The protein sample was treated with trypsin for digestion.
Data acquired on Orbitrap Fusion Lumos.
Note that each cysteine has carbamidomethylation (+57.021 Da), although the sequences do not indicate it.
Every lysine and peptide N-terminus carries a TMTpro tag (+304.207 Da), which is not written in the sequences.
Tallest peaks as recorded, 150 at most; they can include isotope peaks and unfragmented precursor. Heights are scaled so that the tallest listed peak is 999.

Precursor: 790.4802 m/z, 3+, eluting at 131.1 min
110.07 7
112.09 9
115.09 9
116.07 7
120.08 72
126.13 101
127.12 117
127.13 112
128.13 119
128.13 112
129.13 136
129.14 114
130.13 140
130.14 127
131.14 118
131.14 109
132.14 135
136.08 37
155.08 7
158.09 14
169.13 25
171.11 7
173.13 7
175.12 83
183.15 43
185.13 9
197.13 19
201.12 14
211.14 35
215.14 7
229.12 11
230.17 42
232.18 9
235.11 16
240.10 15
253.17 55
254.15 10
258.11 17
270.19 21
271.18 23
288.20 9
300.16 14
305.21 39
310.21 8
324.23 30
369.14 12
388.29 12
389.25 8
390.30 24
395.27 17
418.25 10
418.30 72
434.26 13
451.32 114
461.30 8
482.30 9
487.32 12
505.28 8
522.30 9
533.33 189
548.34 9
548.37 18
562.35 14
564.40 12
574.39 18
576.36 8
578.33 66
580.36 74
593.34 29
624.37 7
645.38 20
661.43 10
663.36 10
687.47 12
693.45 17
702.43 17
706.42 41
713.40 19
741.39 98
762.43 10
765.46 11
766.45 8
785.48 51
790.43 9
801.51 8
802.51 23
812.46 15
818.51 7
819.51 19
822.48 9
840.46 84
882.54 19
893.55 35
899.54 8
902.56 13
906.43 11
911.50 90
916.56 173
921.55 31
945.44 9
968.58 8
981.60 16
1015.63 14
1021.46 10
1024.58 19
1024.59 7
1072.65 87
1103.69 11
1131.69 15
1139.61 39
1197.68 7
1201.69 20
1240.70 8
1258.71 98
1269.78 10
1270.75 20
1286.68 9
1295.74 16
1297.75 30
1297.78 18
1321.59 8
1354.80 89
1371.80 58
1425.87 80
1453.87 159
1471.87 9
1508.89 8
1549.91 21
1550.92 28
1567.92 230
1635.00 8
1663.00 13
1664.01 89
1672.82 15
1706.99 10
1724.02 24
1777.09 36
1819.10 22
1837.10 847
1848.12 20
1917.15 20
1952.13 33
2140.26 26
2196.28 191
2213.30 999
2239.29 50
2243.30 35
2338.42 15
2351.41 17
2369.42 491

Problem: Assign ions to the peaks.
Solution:
m/z 175.12: y(1) +R
m/z 288.20: y(2) +L
m/z 522.30: y(4) +SF
m/z 593.34: y(5) +A
m/z 706.42: y(6) +L
m/z 819.51: y(7) +I
m/z 916.56: y(8) +P
m/z 1015.63: y(9) +V
m/z 1072.65: y(10) +G
m/z 1201.69: y(11) +E
m/z 1258.71: y(12) +G
m/z 1371.80: y(13) +L
m/z 1567.92: y(15) +PV
m/z 1724.02: y(16) +R
m/z 1837.10: y(17) +L
m/z 1952.13: y(18) +D
m/z 418.30: b(1) +I
m/z 533.33: b(2) +D
m/z 802.51: b(4) +LR
m/z 1297.78: b(9)
m/z 1354.80: b(10) +G
m/z 1453.87: b(11) +V
m/z 1550.92: b(12) +P
m/z 1664.01: b(13) +I
m/z 1777.09: b(14) +L
m/z 1848.12: b(15) +A
m/z 158.09: y(1)-NH3
m/z 270.19: y(2)-H2O
m/z 271.18: y(2)-NH3
m/z 418.25: y(3)-NH3
m/z 505.28: y(4)-NH3
m/z 899.54: y(8)-NH3
m/z 1240.70: y(12)-H2O
m/z 1549.91: y(15)-H2O
m/z 1706.99: y(16)-NH3
m/z 1819.10: y(17)-H2O
m/z 785.48: b(4)-NH3
m/z 882.54: b(5)-NH3
m/z 981.60: b(6)-NH3
m/z 576.36: b(8)-NH3^2+
m/z 1917.15: b(16)-H2O
m/z 390.30: a(1)
m/z 1269.78: a(9)
m/z 1425.87: a(11)
m/z 2369.42: prec
m/z 169.13: internal PV-CO
m/z 171.11: internal LG
m/z 183.15: internal PI-CO
m/z 185.13: internal LA
m/z 197.13: internal PV
m/z 201.12: internal DL-CO
m/z 211.14: internal PI
m/z 229.12: internal DL
m/z 235.11: internal SF
m/z 254.15: internal GVP
m/z 300.16: internal LGE
m/z 310.21: internal PVL
m/z 324.23: internal PIL
m/z 395.27: internal PILA
m/z 482.30: internal PILAS
m/z 112.09: Imm-R-NH3
m/z 120.08: Imm-F
m/z 305.21: cleaved tag
m/z 126.13: reporter ion
m/z 127.12: reporter ion
m/z 127.13: reporter ion
m/z 128.13: reporter ion
m/z 128.13: reporter ion
m/z 129.13: reporter ion
m/z 129.14: reporter ion
m/z 130.13: reporter ion
m/z 130.14: reporter ion
m/z 131.14: reporter ion
m/z 131.14: reporter ion
m/z 132.14: reporter ion

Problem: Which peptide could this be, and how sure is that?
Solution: IDLRPVLGEGVPILASFLR
Certainty: confident
Likely also present: LCYVALDFEQEMATAASSSSLEK/4 at m/z 790.40, with y(1) 451.32, b(2) 578.33, y(2) 580.36, y(3) 693.45, b(3) 741.39, b(4) 840.46, b(5) 911.50, b(6) 1024.58, b(7) 1139.61, b(8) 1286.68, b(11) 1672.82